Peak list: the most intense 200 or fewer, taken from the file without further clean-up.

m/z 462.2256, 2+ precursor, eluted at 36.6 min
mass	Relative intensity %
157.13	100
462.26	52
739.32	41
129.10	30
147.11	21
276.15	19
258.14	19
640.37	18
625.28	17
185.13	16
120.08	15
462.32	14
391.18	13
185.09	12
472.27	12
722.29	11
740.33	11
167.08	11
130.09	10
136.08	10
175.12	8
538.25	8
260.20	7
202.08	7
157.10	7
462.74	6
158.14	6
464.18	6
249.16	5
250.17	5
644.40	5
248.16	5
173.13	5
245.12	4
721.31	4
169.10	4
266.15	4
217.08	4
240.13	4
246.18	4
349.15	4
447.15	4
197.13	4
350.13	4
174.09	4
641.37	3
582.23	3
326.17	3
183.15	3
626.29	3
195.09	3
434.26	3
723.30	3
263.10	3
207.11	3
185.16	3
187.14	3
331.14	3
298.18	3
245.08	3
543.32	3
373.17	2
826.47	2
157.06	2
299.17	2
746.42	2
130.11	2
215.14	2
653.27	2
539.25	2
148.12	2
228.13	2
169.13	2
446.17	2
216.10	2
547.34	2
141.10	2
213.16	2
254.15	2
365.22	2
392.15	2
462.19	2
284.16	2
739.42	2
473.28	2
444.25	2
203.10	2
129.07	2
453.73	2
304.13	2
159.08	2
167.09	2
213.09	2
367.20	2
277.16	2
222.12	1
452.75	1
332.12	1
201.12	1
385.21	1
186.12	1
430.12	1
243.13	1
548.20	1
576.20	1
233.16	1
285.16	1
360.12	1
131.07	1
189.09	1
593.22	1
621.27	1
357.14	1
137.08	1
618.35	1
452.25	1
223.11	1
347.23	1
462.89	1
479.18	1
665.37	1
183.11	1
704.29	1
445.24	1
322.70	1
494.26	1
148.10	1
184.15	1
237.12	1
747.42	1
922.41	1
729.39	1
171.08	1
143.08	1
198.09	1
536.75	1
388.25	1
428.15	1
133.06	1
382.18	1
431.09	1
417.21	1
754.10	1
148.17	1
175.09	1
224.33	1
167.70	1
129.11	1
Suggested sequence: AINSFDEK
Probability correct: 99%
Next best: -
Mods: none; Mass error: -3.2 ppm; Share of listed intensity explained: 53%; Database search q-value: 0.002; Observed mass: 922.437 Da
Interpreted peaks: 120.08 = imm. F, 129.10 = y1-H2O, 130.09 = y1-NH3, 130.11 = y1-H2O M+1, 147.11 = y1, 148.12 = y1 M+1, 157.13 = a2, 158.14 = a2 M+1, 174.09 = internal NS-CO, 175.09 = internal NS-CO M+1, 185.13 = b2, 202.08 = internal NS, 217.08 = internal DE-CO, 228.13 = internal IN, 245.08 = internal DE, 258.14 = y2-H2O, 263.10 = internal FD, 276.15 = y2, 277.16 = y2 M+1, 299.17 = b3, 331.14 = internal NSF-H2O, 332.12 = internal SFD-H2O, 349.15 = internal NSF, 350.13 = internal SFD, 373.17 = y3-H2O, 391.18 = y3, 392.15 = internal FDE, 464.18 = internal NSFD, 479.18 = internal SFDE, 538.25 = y4, 539.25 = y4 M+1, 625.28 = y5, 626.29 = y5 M+1, 721.31 = y6-H2O, 722.29 = y6-NH3, 723.30 = y6-NH3 M+1, 739.32 = y6, 740.33 = y6 M+1

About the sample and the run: Material from Marchantia polymorpha was analysed. The digestion used trypsin. The peptide ions were fragmented by HCD; the mass spectrometer was Orbitrap Exploris 480.